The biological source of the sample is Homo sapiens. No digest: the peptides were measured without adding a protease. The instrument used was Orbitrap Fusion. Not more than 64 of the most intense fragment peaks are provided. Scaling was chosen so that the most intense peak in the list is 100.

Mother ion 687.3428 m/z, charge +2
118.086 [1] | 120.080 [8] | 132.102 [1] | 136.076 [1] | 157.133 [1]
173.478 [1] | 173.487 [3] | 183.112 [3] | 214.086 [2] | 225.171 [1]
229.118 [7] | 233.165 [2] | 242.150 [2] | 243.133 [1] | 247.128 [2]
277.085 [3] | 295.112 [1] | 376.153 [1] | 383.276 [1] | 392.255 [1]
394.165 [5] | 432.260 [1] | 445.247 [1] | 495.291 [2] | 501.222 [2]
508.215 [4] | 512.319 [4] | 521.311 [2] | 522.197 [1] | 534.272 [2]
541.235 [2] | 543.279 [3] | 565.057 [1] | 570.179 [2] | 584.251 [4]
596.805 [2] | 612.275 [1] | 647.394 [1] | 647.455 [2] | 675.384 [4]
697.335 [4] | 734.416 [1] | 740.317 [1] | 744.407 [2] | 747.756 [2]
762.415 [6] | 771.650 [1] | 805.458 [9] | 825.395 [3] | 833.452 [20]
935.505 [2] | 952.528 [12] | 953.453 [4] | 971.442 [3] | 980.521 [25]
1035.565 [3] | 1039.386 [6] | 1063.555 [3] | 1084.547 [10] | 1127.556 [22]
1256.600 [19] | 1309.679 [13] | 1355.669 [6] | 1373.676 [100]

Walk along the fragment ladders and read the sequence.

The precursor appears at m/z 687.3428 with charge 2+; its neutral mass is 1372.671 Da.

The y ladder begins at 19.018 (water plus a proton) and is read from the C-terminus:
y1 118.086: +99.068 = V
y2 247.128: +129.042 = E
y3 394.165: +147.037 = M(+15.99)
y4 541.235: +147.070 = F
y5 612.275: +71.040 = A
Delta (MH+ - last y): 761.40 = residues not identified by this step

b series (read from the N-terminus; start 1.007, a proton):
b(n) 383.276: +382.269 = residues not identified by this step
b(n) 512.319: +129.043 = E
b(n) 675.384: +163.065 = Y
b(n) 762.415: +87.031 = S
b(n) 833.452: +71.037 = A
b(n) 980.521: +147.069 = F
b(n) 1127.556: +147.035 = M(+15.99)
b(n) 1256.600: +129.044 = E
MH+ less water exceeds the last b ion by 99.07, corresponding to V

Reading, N- to C-terminus: <382.269>EYSAFM[+15.9949]EV (unresolved stretches are given as masses).

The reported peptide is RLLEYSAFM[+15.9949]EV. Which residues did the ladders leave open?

Gap 382.269 -> RLL (382.269)
Whole peptide: calculated 1372.670 Da, measured 1372.671.

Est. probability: 99%
Fragment matches: [(1373.676, "p"), (980.521, "b8"), (1127.556, "b9"), (833.452, "b7"), (1256.600, "b10"), (952.528, "a8"), (805.458, "a7"), (120.080, "F immonium"), (229.118, "y2-H2O"), (762.415, "b6"), (394.165, "y3"), (512.319, "b4"), (675.384, "b5"), (1063.555, "b9-CH4SO"), (744.407, "b6-H2O"), (541.235, "y4"), (247.128, "y2"), (495.291, "b4-NH3"), (383.276, "b3"), (118.086, "y1"), (734.416, "a6"), (136.076, "Y immonium"), (376.153, "y3-H2O"), (612.275, "y5")]